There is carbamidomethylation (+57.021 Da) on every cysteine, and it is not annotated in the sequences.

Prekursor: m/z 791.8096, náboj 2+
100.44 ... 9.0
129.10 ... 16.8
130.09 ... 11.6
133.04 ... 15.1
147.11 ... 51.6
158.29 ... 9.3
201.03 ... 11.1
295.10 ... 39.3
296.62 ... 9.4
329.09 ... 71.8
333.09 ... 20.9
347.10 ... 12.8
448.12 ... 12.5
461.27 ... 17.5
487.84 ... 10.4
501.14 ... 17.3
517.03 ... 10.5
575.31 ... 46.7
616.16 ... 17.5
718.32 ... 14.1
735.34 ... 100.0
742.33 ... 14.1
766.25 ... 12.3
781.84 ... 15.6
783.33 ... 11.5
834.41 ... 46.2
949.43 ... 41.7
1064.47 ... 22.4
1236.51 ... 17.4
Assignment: EGCGDDN[+0.9840]VCNSNLK (very strong, 99%)
Chemical formula: C59H95N19O28S2
Precursor error: +0.7 ppm
Intensity explained: 77%
Backbone bonds with an ion: 8 of 13
Source protein: Integrin alpha-6 (ITGA6, P23229)
Protein positions: 663-676
Protein's organism: Homo sapiens
Peak annotations:
129.10 y1-H2O
130.09 y1-NH3
133.04 imm(C(cam))
147.11 y1
329.09 b3-H2O
333.09 int. CGD
347.10 b3
461.27 y4
501.14 b5-H2O
575.31 y5
616.16 b6-H2O
718.32 y6-NH3
735.34 y6
834.41 y7
949.43 y8
1064.47 y9
1236.51 y11

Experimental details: The sample analysed here came from Homo sapiens. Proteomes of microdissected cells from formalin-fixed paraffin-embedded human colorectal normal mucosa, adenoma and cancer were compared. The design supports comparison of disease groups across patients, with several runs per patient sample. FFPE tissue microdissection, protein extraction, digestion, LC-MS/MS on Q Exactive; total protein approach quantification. The protease used was trypsin. Fragmentation | HCD.